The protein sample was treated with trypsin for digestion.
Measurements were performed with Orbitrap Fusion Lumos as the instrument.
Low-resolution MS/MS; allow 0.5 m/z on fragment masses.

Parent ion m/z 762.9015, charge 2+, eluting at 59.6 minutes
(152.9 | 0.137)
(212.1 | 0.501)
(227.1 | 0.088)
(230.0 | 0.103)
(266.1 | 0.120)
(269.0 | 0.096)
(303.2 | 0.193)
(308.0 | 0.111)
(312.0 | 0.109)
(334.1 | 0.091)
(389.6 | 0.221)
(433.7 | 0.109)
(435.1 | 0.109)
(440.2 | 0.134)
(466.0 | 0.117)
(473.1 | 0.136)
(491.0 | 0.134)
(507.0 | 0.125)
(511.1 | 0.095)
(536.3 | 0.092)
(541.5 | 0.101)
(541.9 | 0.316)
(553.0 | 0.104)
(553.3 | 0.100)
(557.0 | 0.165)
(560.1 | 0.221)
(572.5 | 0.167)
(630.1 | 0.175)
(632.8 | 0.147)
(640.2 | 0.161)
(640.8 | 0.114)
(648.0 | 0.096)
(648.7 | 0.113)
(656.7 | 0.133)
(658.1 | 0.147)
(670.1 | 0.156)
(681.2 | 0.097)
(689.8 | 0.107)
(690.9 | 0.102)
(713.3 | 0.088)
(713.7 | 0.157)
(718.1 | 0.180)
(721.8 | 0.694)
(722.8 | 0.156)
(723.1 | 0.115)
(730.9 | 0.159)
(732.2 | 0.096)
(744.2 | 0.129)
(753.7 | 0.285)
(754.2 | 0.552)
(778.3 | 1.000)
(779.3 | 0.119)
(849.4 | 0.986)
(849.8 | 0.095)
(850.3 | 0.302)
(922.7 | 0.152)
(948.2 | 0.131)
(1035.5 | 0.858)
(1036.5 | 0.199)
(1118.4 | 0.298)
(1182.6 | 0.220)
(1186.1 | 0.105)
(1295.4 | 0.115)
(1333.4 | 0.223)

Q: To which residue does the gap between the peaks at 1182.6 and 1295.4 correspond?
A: The gap comes to 112.8. The residue that fits is leucine or isoleucine (L/I), residue mass 113.1.

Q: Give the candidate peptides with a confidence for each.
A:
* QTLM(+15.99)SVAPGALHQR [0.99]

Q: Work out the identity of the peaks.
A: 303.2 is y(2) | 440.2 is y(3) | 553.3 is y(4) | 681.2 is y(6) | 778.3 is y(7) | 849.4 is y(8) | 1035.5 is y(10) | 1182.6 is y(11) | 1295.4 is y(12) | 230.0 is b(2) | 536.3 is y(4)-NH3 | 212.1 is b(2)-H2O | 473.1 is b(4)-NH3 | 560.1 is b(5)-NH3 | 658.1 is b(6)-H2O | 754.2 is precursor-H2O++ | 779.3 is y(7) isotope | 1036.5 is y(10) isotope

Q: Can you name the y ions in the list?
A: y2, y3, y4, y6, y7, y8, y10, y11 and y12.

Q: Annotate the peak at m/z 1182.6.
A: At m/z 1182.6: y(11), corresponding to the last 11 residues (MSVAPGALHQR), charge 1+.

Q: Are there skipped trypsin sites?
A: Zero.